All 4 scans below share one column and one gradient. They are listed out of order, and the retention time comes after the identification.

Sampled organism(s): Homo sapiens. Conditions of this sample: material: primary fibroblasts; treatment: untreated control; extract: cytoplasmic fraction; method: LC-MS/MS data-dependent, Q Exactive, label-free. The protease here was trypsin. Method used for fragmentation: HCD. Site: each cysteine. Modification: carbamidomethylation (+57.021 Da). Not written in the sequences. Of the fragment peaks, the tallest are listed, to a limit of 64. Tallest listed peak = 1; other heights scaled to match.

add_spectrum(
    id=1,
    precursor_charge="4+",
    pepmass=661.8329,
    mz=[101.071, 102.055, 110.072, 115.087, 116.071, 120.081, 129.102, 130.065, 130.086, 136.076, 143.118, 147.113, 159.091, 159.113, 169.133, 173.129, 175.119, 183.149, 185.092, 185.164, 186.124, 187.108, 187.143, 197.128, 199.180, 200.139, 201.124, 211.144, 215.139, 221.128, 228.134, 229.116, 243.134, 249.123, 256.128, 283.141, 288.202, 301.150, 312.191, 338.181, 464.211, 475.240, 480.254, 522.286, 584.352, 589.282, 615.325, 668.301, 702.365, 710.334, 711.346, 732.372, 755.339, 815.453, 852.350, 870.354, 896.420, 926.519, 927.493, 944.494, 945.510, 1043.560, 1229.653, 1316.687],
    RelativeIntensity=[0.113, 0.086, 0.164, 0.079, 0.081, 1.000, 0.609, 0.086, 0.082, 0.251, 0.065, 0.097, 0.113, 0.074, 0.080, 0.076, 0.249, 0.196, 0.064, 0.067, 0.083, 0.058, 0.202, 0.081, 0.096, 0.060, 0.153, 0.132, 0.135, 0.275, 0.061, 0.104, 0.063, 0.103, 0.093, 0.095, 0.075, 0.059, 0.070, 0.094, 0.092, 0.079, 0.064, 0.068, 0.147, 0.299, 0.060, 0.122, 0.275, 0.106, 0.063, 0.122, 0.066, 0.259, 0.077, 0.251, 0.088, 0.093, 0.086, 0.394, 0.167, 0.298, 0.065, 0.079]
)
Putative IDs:
1) DGKYGFSDPLTFSSVVELINHYR, firm, 99%
Peak annotations: imm E 102.055 | imm H 110.072 | imm F 120.081 | imm Y 136.076 | internal-SV-CO 159.113 | y1 175.119 | internal-PL-CO 183.149 | internal-GK 186.124 | internal-SV 187.108 | internal-LT-CO 187.143 | internal-LT-H2O 197.128 | internal-IN-CO 200.139 | internal-VE-CO 201.124 | internal-PL 211.144 | internal-LT 215.139 | internal-TF-CO 221.128 | internal-IN 228.134 | internal-VE 229.116 | internal-EL 243.134 | internal-TF 249.123 | b3-H2O 283.141 | b3 301.150 | internal-PLT 312.191 | y2 338.181 | b4 464.211 | y3 475.240 | y8 2+ 522.286 | y4 589.282 | y10 2+ 615.325 | b6 668.301 | y5 702.365 | y12 2+ 732.372 | b7 755.339 | y6 815.453 | b8-H2O 852.350 | b8 870.354 | y7 944.494 | y8 1043.560 | y10 1229.653 | y11 1316.687
Retention time: 227.6 min

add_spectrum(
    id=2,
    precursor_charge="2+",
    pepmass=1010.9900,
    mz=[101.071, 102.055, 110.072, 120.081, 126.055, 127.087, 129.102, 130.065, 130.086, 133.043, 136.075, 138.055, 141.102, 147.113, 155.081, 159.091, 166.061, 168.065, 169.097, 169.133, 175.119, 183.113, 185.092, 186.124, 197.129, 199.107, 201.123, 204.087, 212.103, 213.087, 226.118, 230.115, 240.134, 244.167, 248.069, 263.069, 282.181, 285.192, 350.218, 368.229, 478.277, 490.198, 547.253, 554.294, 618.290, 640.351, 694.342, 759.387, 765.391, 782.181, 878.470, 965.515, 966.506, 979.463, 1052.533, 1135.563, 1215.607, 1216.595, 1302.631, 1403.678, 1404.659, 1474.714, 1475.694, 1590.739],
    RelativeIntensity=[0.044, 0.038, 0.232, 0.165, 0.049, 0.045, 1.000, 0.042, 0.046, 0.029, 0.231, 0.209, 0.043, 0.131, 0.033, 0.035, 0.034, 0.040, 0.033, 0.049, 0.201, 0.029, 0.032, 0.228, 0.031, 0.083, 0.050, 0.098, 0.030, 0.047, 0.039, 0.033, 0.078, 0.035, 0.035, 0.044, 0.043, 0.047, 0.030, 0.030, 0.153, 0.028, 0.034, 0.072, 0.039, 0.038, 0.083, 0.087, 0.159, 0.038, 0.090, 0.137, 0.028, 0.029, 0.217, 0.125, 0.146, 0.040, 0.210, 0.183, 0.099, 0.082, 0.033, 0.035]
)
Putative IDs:
1) VGKM[+15.9949]DATSYSSIASEFGVR, firm, 99%
Peak annotations: imm E 102.055 | imm F 120.081 | a2 129.102 | imm Y 136.075 | y1 175.119 | internal-SI-H2O 183.113 | internal-GK 186.124 | internal-SI 201.123 | internal-M[+15.9949]D 263.069 | b3 285.192 | b4-CH4SO 368.229 | y4 478.277 | b5 547.253 | b6-CH4SO 554.294 | b6 618.290 | y7 765.391 | y8 878.470 | y9 965.515 | y10 1052.533 | y11 1215.607 | y12 1302.631 | y13 1403.678 | y14 1474.714
Retention time: 121.9 min

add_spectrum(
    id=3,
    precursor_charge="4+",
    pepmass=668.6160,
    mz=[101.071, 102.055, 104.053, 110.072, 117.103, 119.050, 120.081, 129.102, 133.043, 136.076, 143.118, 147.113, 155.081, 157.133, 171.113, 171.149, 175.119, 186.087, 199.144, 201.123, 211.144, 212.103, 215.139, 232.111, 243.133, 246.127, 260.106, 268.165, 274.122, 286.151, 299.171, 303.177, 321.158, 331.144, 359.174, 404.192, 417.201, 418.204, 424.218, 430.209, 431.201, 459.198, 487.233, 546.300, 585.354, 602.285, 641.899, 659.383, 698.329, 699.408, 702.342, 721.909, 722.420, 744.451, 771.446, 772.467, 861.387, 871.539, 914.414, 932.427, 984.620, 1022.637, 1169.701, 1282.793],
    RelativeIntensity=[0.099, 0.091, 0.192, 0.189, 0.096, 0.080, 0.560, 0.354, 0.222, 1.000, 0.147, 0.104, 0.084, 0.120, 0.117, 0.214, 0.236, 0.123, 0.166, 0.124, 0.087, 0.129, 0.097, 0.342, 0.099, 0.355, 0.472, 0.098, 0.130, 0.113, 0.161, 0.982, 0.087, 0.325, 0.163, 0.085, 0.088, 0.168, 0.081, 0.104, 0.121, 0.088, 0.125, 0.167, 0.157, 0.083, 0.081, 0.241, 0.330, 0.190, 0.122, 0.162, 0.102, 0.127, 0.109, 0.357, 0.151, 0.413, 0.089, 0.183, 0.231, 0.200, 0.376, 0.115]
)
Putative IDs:
1) CVAVGPGGYAVVVCIGQIVLLKDQR, firm, 99%
Peak annotations: imm Q 101.071 | a1 133.043 | imm Y 136.076 | internal-VA-CO 143.118 | internal-GP 155.081 | internal-VA 171.113 | internal-VV-CO 171.149 | y1 175.119 | internal-GQ 186.087 | internal-VV 199.144 | internal-GPG 212.103 | a2 232.111 | internal-CI-CO 246.127 | b2 260.106 | internal-CI 274.122 | y2-NH3 286.151 | internal-IGQ 299.171 | y2 303.177 | b3 331.144 | internal-VVC 359.174 | y3 418.204 | b4 430.209 | b5 487.233 | y4 546.300 | y10 2+ 585.354 | y11 2+ 641.899 | y5 659.383 | b8 698.329 | y12 2+ 721.909 | y13 2+ 771.446 | y6 772.467 | b9 861.387 | y7 871.539 | b10-H2O 914.414 | b10 932.427 | y8 984.620 | y10 1169.701 | y11 1282.793
Retention time: 223.3 min

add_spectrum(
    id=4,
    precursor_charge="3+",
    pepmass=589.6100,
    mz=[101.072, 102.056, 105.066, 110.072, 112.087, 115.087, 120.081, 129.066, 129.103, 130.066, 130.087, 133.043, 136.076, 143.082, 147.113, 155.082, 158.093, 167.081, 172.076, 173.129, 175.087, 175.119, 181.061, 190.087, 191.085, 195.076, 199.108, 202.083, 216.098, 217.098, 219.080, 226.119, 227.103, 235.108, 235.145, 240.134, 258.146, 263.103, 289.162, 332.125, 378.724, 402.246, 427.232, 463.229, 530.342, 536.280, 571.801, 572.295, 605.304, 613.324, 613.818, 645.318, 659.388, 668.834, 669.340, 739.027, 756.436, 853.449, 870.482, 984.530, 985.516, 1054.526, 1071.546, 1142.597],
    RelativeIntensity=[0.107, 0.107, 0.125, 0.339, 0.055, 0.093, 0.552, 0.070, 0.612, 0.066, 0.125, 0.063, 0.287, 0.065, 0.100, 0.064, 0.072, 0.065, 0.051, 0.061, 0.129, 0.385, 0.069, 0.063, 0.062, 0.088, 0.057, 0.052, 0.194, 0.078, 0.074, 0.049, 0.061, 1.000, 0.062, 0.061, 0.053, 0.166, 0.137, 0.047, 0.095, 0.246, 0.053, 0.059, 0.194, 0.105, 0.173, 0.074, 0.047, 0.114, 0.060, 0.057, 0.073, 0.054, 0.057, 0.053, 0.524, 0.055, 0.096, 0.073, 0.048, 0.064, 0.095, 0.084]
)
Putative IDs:
1) DFSQM[+15.9949]ASNNPEKLNR, firm, 99%
Peak annotations: imm Q 101.072 | imm E 102.056 | imm R-NH3 112.087 | imm F 120.081 | y1-NH3 158.093 | y1 175.119 | internal-M[+15.9949]A-CO 191.085 | internal-PE-CO 199.108 | internal-SN 202.083 | internal-SQ 216.098 | internal-M[+15.9949]A 219.080 | internal-PE 227.103 | a2 235.108 | internal-EK-H2O 240.134 | internal-EK 258.146 | b2 263.103 | y2 289.162 | b3-H2O 332.125 | y6 2+ 378.724 | y3 402.246 | y7-NH3 2+ 427.232 | y4 530.342 | y9 2+ 536.280 | y10 2+ 571.801 | y11 2+ 645.318 | y5 659.388 | y6 756.436 | y7-NH3 853.449 | y7 870.482 | y8 984.530 | y9-NH3 1054.526 | y9 1071.546 | y10 1142.597
Retention time: 18.8 min